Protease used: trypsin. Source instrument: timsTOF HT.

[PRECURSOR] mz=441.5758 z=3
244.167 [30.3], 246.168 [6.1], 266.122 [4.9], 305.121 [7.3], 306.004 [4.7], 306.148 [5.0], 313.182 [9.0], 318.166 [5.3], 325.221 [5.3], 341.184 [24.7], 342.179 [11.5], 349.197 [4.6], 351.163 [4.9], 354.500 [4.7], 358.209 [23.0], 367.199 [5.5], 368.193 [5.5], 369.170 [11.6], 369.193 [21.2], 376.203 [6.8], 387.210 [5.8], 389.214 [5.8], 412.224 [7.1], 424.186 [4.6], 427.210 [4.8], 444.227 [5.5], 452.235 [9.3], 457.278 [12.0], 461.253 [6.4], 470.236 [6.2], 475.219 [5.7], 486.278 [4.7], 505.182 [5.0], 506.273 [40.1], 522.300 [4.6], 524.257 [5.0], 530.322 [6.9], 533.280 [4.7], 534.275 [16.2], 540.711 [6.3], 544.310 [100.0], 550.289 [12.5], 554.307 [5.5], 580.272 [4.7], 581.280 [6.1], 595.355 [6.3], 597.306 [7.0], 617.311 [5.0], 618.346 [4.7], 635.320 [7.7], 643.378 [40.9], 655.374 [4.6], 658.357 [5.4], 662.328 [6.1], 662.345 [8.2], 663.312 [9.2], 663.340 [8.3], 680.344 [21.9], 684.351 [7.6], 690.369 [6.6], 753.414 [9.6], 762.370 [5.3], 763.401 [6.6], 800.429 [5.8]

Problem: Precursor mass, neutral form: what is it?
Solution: 1321.706 Da = 3 × (m/z − 1.00728).

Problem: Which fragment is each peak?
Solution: y2+ +PK 244.17, y3+ +N 358.21, y4+ +V 457.28, y5+ +S 544.31, y6+ +V 643.38, b5+ 680.34, y3-NH3+ 341.18, b4-NH3+ 534.28, b5-H2O+ 662.33, b5-NH3+ 663.31, int(FFE) 424.19

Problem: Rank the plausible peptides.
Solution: QKFFEVSVNPK - 0.99